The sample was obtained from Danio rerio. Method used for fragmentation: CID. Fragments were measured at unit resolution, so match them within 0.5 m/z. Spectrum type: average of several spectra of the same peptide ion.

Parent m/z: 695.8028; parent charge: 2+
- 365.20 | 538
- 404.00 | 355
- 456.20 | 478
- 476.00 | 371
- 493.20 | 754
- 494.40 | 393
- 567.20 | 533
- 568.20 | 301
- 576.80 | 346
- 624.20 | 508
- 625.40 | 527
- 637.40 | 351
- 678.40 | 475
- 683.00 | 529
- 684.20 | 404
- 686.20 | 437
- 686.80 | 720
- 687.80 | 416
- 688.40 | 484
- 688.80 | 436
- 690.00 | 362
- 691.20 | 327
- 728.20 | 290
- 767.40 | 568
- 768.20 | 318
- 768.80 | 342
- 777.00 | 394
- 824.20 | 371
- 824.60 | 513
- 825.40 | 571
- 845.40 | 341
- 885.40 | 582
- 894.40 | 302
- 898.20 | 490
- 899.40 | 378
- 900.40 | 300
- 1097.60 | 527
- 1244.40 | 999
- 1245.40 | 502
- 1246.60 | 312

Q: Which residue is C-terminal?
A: The residue is lysine (K).

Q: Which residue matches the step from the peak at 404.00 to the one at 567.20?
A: Here the gap is 163.20, a match for tyrosine (Y) with its residue mass of 163.06.

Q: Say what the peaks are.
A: y3 +AFK (365.20) | y4 +Q (493.20) | y5 +M (624.20) | y7 +EA (824.60) | b3 +E(pyro)EY (404.00) | b4 +Y (567.20) | b6 +EA (767.40) | b7 +M (898.20) | b9 +QA (1097.60) | b10 +F (1244.40) | precursor-H2O^2+ (686.80) | b10 13C (1245.40)

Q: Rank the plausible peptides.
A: E(pyro)EYYEAMQAFK
Certainty: very high, 99%
Lower-ranked matches: -

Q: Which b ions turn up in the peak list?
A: b3, b4, b6, b7, b9 and b10.

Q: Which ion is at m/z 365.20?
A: mz=365.20; ion=y3; description=the last 3 residues (AFK), charge 1+